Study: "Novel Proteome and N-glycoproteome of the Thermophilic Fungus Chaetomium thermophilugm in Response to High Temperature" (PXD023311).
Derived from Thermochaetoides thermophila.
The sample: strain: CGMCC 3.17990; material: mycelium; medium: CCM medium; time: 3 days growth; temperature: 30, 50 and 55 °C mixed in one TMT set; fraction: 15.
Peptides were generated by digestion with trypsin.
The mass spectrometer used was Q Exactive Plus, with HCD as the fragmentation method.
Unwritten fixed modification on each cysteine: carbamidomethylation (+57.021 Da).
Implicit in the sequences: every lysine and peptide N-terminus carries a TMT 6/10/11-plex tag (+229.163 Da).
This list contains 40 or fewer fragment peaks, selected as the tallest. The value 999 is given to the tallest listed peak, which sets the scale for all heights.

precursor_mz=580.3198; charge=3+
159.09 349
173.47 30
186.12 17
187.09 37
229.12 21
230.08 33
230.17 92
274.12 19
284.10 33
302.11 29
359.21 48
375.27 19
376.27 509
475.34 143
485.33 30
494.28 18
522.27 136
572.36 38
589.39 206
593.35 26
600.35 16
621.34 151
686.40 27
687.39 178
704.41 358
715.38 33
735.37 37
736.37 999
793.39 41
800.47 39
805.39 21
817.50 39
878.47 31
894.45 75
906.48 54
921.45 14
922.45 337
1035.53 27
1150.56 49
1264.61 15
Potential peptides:
1. EYVDWLN[Deamidated]NVK (high)
Modifications: deamidation on N7 | Chemical formula: C75[13C]8H125N15[15N]2O23 | Precursor mass error: +1.9 ppm | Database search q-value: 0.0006 | Source protein: Uncharacterized protein (CTHT_0017340, G0S2I4)
Ions assigned: 736.37 is b4+, 376.27 is y1+, 704.41 is y4+, 159.09 is W immonium, 922.45 is b5+, 589.39 is y3+, 687.39 is y4-NH3+, 621.34 is b3+, 475.34 is y2+, 522.27 is b2+, 230.17 is tag ion, 894.45 is a5+, 1150.56 is b7+, 359.21 is b1+, 817.50 is y5+, 800.47 is y5-NH3+, 572.36 is y3-NH3+, 230.08 is int(N[Deamidated]N), 302.11 is int(DW), 686.40 is y4-H2O+, 1035.53 is b6+, 593.35 is a3+, 229.12 is int(LN[Deamidated]), 274.12 is int(DW-CO), 494.28 is a2+, 1264.61 is b8+